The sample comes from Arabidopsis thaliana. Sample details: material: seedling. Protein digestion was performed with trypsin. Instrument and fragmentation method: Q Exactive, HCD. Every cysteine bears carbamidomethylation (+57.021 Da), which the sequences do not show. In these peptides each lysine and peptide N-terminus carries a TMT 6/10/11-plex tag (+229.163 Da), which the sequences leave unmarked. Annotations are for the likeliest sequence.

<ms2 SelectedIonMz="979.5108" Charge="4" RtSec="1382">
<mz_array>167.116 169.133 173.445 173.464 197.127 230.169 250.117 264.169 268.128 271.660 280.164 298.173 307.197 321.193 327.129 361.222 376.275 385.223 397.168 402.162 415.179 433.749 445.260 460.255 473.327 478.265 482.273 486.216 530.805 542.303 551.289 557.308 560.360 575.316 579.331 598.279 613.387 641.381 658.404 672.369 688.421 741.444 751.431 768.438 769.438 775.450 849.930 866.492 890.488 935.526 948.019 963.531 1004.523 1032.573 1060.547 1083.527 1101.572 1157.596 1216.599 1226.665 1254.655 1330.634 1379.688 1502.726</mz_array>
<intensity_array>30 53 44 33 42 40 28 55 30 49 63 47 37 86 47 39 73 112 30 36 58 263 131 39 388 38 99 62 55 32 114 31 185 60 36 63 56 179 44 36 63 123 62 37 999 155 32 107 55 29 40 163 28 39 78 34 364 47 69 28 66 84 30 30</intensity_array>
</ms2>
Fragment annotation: internal PV-28 (169.13); internal PV (197.13); whole tag (230.17); internal PVT-18 (280.16); internal PVT (298.17); internal NDP (327.13); y1 (376.28); internal TAND (402.16); internal PSTE (415.18); b2 (445.26); y2 (473.33); internal PPPSV (478.27); internal PSTEA (486.22); y8^2+ (551.29); y3 (560.36); internal PPPPSV (575.32); internal PVTAND (598.28); a4 (613.39); b4 (641.38); y4 (688.42); a5 (741.44); b5-18 (751.43); b5 (769.44); y5 (775.45); y14^2+ (849.93); b6 (866.49); y7 (1004.52); y19-18^2+ (1083.53); y8 (1101.57); y9 (1216.60); y10 (1330.63); y25^2+ (1379.69); y12 (1502.73)
Putative IDs:
1. TNPVQPPPPPPPPSVPSTEAPVTANDPNDSQSPK [0.99]
Mods: only the fixed ones; Elemental formula: C167[13C]8H274N42[15N]2O57; Monoisotopic mass: 3914.0104 Da; Bonds covered: 16 of 33; Organism: Arabidopsis thaliana; Measured neutral mass: 3914.014 Da